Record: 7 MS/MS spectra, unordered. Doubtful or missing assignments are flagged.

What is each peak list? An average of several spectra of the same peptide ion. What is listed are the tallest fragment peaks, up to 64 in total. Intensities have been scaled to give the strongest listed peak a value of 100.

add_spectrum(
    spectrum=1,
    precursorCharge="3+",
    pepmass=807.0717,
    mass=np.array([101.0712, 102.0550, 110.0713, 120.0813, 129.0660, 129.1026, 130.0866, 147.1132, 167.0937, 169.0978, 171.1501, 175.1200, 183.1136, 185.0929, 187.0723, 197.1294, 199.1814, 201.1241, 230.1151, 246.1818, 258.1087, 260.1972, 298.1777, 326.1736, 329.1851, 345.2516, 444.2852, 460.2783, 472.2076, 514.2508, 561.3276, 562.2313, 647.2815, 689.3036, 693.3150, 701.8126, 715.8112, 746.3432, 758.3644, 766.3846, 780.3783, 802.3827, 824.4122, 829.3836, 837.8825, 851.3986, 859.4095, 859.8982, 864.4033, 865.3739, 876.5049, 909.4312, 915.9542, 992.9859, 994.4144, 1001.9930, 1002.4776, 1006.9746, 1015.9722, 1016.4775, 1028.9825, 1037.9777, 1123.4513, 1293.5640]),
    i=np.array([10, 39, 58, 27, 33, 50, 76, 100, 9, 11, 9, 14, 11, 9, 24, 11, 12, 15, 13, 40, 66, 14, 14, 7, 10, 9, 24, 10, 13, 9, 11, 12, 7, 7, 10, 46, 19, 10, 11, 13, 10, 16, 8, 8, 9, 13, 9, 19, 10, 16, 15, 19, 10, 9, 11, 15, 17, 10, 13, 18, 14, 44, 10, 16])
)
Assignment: AGEVDLLEEELGHLTTLTDVVK plus a potassium ion in place of a proton (+37.956 Da), site not determined
ID confidence: secure, 99%
Species: Escherichia coli
Marked peaks:
- 101.07: a2
- 102.06: imm. E
- 110.07: imm. H
- 129.07: b2
- 129.10: y1-H2O
- 130.09: y1-NH3
- 147.11: y1
- 187.07: int(GE)
- 230.12: a3
- 246.18: y2
- 258.11: b3
- 345.25: y3
- 460.28: y4
- 472.21: b5
- 561.33: y5
- 715.81: b13++
- 864.40: b16-H2O++
- 865.37: b8
- 876.50: y8
- 994.41: b9
- 1028.98: b19-H2O++
- 1037.98: b19++
- 1123.45: b10
- 1293.56: b12

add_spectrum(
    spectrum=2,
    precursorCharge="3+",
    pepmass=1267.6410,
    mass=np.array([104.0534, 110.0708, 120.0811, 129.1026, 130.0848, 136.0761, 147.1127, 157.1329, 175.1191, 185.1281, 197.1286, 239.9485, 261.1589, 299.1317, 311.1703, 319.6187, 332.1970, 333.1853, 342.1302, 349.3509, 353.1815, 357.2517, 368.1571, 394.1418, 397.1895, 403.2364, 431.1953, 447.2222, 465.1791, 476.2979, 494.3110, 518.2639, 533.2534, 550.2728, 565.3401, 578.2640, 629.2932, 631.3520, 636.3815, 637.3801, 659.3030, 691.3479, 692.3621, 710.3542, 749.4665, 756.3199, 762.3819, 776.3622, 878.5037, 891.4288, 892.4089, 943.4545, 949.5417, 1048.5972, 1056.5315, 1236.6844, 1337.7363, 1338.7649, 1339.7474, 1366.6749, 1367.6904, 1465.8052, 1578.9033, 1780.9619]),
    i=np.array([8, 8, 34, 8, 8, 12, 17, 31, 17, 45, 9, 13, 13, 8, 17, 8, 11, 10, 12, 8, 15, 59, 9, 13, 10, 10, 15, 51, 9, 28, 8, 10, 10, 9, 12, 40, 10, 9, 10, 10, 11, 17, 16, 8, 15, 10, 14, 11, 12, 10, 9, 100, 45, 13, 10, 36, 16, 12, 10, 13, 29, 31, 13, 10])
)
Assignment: ALMDFLAEQQIGIESC(cam)LTSN(deam)IQTSTVAELAAHPLK
ID confidence: secure, 99%
PTMs: carbamidomethylation on C16 and deamidation on N20; Species: Escherichia coli
Marked peaks:
- 104.05: imm. M
- 110.07: imm. H
- 120.08: imm. F
- 129.10: y1-H2O
- 130.08: y1-NH3
- 147.11: y1
- 157.13: a2
- 185.13: b2
- 261.16: int(FL)
- 332.20: int(FLA)
- 357.25: y3
- 394.14: int(MDF)
- 431.20: b4
- 447.22: int(DFLA)
- 476.30: y4-H2O
- 494.31: y4
- 550.27: a5
- 565.34: y5
- 578.26: b5
- 636.38: y6
- 691.35: b6
- 692.36: b6 iso1
- 749.47: y7
- 762.38: b7
- 878.50: y8
- 891.43: b8
- 949.54: y9
- 1048.60: y10
- 1236.68: y12
- 1337.74: y13
- 1465.81: y14
- 1578.90: y15
- 1780.96: y17

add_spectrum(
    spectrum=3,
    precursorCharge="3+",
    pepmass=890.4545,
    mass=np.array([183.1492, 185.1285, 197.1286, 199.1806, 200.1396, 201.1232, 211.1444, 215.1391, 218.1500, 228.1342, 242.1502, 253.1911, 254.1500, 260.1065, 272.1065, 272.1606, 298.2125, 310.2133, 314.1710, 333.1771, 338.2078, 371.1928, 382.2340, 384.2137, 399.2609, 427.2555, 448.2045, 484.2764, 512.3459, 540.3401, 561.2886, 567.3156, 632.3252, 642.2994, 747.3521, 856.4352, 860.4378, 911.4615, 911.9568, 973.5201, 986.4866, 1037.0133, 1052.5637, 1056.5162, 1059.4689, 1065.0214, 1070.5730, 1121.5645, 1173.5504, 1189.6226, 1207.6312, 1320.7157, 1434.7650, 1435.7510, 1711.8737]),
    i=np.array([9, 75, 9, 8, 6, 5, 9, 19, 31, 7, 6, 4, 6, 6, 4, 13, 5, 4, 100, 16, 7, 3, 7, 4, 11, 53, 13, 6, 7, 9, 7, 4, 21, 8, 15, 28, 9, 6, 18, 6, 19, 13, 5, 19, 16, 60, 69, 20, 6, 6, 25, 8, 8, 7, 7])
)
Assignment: AIELLGTMQGGYN(deam)IHPLIDALDDAK
ID confidence: favoured, 80%
Also possible: AIELLGTMQ(deam)GGYNIHPLIDALDDAK, outside chance, 15%
The doubt is over which residue is modified.
Species: Escherichia coli
Marked peaks, taking the likeliest candidate:
- 183.15: int(PL-CO)
- 185.13: b2
- 200.14: y2-H2O
- 201.12: y2-NH3
- 211.14: int(PL)
- 218.15: y2
- 254.15: int(LGT-H2O)
- 260.11: int(MQ)
- 272.16: int(LGT)
- 314.17: b3
- 333.18: y3
- 399.26: a4
- 427.26: b4
- 448.20: y4
- 512.35: a5
- 540.34: b5
- 561.29: y5
- 632.33: y6
- 747.35: y7
- 860.44: y8
- 911.96: y17-H2O++
- 973.52: y9
- 986.49: y18++
- 1052.56: y10-H2O
- 1056.52: y20-H2O++
- 1070.57: y10
- 1189.62: y11-H2O
- 1207.63: y11
- 1320.72: y12
- 1435.75: y13

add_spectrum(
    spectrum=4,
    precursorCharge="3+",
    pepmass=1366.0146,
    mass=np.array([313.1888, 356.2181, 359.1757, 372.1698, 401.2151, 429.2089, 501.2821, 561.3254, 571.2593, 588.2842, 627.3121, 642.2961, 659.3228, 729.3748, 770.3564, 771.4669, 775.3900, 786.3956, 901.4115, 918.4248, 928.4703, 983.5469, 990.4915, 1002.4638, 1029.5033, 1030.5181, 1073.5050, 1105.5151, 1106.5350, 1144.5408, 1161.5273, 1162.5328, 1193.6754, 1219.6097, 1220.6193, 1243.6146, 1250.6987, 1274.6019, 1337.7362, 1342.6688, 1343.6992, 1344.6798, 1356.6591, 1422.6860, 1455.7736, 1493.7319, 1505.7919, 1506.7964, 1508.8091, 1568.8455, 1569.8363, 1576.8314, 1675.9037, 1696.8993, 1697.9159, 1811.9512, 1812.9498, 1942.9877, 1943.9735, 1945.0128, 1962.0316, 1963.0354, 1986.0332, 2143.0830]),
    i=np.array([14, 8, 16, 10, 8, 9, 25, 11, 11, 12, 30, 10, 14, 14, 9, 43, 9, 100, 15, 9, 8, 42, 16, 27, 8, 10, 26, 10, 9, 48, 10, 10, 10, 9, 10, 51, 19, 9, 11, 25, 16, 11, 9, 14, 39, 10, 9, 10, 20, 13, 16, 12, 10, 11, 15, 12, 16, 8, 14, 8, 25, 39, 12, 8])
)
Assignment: AKLTPYLDELGFN(deam)LVGYGC(cam)TTC(cam)IGNSGPLPDPIETAIK
ID confidence: uncertain, 60%
Marked peaks:
- 561.33: y5
- 771.47: y7
- 983.55: y9
- 1193.68: y11
- 1250.70: y12
- 1337.74: y13
- 1508.81: y15
- 1576.83: b14
- 1675.90: b15

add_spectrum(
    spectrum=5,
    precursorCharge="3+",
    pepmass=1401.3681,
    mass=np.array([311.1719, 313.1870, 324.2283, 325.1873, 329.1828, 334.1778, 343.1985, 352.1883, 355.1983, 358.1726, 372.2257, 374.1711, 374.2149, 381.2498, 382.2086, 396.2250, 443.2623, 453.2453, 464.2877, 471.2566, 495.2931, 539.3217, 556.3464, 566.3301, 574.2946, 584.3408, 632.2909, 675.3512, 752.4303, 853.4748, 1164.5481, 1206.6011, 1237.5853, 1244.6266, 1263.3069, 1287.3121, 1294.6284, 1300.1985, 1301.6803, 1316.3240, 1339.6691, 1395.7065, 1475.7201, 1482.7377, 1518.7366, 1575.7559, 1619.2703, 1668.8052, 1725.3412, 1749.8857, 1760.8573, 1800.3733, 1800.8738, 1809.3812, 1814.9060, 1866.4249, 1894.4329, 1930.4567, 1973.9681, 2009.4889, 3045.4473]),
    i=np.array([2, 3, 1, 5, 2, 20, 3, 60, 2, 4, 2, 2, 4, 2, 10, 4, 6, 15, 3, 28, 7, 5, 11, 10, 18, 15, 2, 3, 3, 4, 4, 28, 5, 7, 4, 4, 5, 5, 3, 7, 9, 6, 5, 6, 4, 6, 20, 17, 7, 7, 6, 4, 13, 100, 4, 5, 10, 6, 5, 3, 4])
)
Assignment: AIASAGLPALVSN(deam)SFSKIFSLYGERVGGLSVMC(cam)EDAEAAGR
ID confidence: probable, 90%
PTMs: deamidation on N13 and carbamidomethylation on C33; Species: Escherichia coli
Marked peaks:
- 325.19: b4-H2O
- 329.18: int(SAGL)
- 334.18: int(LYG)
- 343.20: b4
- 374.21: y4
- 381.25: int(PALV)
- 396.23: b5-H2O
- 443.26: a6
- 453.25: b6-H2O
- 471.26: b6
- 556.35: a7
- 566.33: b7-H2O
- 574.29: y6
- 584.34: b7
- 752.43: b9
- 1237.59: y23++
- 1316.32: y38+++
- 1518.74: y28++
- 1800.87: y34-H2O++
- 1814.91: b35++
- 1866.42: y35++
- 1930.46: y37++
- 1973.97: y38++
- 2009.49: y39++

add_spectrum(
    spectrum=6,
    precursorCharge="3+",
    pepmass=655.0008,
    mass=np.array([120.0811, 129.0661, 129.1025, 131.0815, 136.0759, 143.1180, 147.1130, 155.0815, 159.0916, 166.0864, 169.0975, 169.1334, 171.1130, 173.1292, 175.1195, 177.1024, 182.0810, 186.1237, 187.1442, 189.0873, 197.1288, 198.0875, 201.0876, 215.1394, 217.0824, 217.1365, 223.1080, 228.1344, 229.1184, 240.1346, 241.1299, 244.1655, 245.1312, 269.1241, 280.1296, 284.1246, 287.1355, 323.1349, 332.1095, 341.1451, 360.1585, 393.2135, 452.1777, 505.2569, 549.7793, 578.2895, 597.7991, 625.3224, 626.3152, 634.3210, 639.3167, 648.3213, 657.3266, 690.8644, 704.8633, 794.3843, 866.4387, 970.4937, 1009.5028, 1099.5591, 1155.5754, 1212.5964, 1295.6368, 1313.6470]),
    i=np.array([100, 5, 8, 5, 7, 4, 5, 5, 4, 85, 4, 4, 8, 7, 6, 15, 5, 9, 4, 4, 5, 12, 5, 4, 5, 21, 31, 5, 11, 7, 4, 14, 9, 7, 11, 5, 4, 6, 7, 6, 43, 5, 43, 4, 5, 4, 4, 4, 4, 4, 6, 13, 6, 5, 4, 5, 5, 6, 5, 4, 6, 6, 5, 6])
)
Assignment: AGSATVRPTEGAGGTLGSLGGF
ID confidence: secure, 99%
PTMs: none; Species: Escherichia coli
Marked peaks:
- 120.08: imm. F
- 129.07: b2
- 143.12: int(LG-CO)
- 166.09: y1
- 171.11: int(LG)
- 187.14: int(TL-CO)
- 197.13: int(TL-H2O)
- 198.09: b3-H2O
- 215.14: int(TL)
- 223.11: y2
- 228.13: int(LGG)
- 269.12: b4-H2O
- 280.13: y3
- 287.14: b4
- 393.21: y4
- 505.26: b11-H2O++
- 549.78: b12++
- 578.29: b13++
- 597.80: b14-H2O++
- 648.32: b15-H2O++
- 657.33: b15++
- 704.86: b16-H2O++
- 970.49: b10
- 1009.50: b11-H2O
- 1155.58: b13
- 1212.60: b14
- 1295.64: b15-H2O
- 1313.65: b15

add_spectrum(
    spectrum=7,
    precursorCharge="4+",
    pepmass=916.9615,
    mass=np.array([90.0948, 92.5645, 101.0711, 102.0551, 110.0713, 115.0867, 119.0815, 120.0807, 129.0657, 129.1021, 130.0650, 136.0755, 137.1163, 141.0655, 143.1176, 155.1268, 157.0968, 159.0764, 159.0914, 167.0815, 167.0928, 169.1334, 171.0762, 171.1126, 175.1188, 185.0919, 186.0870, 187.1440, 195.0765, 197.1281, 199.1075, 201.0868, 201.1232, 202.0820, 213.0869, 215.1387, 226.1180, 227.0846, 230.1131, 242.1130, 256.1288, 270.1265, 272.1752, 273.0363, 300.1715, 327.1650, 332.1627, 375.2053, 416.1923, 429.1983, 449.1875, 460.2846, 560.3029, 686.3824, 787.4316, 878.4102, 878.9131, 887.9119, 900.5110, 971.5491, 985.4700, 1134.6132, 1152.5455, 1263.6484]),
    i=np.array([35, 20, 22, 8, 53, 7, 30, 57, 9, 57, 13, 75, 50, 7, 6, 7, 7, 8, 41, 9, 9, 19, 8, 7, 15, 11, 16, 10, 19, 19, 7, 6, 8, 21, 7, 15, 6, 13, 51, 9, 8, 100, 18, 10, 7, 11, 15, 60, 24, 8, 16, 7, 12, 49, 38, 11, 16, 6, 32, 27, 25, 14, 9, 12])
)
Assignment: ADTKSNVYGKNHDTGVSPVFAGGVEYAITPEIATR
ID confidence: probable, 90%
PTMs: none; Species: Escherichia coli
Marked peaks:
- 102.06: imm. E
- 110.07: imm. H
- 120.08: imm. F
- 136.08: imm. Y
- 159.08: a2
- 175.12: y1
- 186.09: int(AGG)
- 375.21: int(VFAG)
- 460.28: y4
- 686.38: y6
- 787.43: y7
- 878.91: b17-H2O++
- 887.91: b17++
- 900.51: y8
- 971.55: y9
- 1134.61: y10
- 1263.65: y11

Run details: Source organism: Escherichia coli. Spectra were acquired by HCD fragmentation.